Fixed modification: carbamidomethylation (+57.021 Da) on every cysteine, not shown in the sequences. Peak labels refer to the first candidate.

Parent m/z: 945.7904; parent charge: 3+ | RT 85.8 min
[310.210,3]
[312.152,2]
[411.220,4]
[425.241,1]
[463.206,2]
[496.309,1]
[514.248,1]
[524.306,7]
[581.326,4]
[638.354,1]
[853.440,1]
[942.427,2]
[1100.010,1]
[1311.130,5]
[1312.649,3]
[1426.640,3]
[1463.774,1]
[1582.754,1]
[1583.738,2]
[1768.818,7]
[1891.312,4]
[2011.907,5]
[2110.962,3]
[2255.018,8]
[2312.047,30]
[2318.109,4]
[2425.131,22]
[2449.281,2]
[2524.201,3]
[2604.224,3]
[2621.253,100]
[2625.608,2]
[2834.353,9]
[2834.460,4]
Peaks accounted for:
m/z 463.206: y3 +QCR
m/z 1426.640: y12
m/z 1582.754: y13 +R
m/z 1768.818: y14 +W
m/z 942.427: y15++ +D
m/z 2011.907: y16 +Q
m/z 2110.962: y17 +V
m/z 2255.018: y19 +GS
m/z 2312.047: y20 +G
m/z 2425.131: y21 +L
m/z 2524.201: y22 +V
m/z 2621.253: y23 +P
m/z 1311.130: y23++
m/z 312.152: b3 +DVP
m/z 411.220: b4 +V
m/z 524.306: b5 +L
m/z 581.326: b6 +G
m/z 638.354: b7 +G
m/z 2604.224: y23-NH3
m/z 496.309: a5
m/z 310.210: int(PVL)
Top hit: DVPVLGGSVQDWRPGLFYGVDDQCR (0.99)
PTMs: only the fixed ones; Chemical formula: C125H187N35O39S; Monoisotopic mass: 2834.3446 Da; Precursor error: +1.7 ppm; Precursor neutral mass: 2834.349 Da; Order not shown by the fragments: D1-V2, P14-D22, Q23-R25

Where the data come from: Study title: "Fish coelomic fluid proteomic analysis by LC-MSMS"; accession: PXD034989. Protease: trypsin. MS instrument: timsTOF Pro.